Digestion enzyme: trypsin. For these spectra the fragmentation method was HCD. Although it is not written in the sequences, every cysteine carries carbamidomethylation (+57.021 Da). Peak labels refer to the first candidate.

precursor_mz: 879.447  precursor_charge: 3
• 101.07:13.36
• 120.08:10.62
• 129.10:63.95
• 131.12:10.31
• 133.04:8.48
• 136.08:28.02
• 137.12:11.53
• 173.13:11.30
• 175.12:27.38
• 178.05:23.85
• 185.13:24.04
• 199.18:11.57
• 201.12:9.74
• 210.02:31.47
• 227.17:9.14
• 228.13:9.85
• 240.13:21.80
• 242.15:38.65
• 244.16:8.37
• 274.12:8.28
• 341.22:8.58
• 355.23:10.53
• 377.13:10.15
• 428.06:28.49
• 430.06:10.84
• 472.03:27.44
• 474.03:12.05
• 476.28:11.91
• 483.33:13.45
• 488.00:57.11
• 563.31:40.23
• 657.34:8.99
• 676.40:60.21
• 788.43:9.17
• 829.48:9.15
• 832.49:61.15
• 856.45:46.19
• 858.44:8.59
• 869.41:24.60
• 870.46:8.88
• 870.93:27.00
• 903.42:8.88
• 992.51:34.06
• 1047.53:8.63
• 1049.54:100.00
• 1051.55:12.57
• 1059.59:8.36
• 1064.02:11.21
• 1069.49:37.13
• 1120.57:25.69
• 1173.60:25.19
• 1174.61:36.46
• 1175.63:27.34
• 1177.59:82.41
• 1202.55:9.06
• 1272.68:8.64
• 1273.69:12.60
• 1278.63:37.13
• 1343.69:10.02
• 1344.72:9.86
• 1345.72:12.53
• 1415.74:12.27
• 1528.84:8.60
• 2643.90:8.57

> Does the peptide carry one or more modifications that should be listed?
Modifications to report: none.

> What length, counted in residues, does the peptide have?
24 residues in total.

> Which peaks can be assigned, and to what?
175.12: y1 +R
476.28: y4 +STL
563.31: y5 +S
676.40: y6 +L
832.49: y8 +GV
992.51: y9 +C
1049.54: y10 +G
1120.57: y11 +A
1177.59: y12 +G
1278.63: y13 +T
242.15: b2 +IQ
483.33: b4 +KL
101.07: immonium Q
133.04: immonium C(cam)

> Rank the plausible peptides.
IQKLSLQNCCLTGAGCGVLSSTLR
Chance of being right: 99%
Next best: none close

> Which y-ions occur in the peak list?
y1, y4, y5, y6, y8, y9, y10, y11, y12 and y13.

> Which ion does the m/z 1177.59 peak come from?
At m/z 1177.59 the ion is y12, which denotes the last 12 residues (GAGCGVLSSTLR), charge 1+.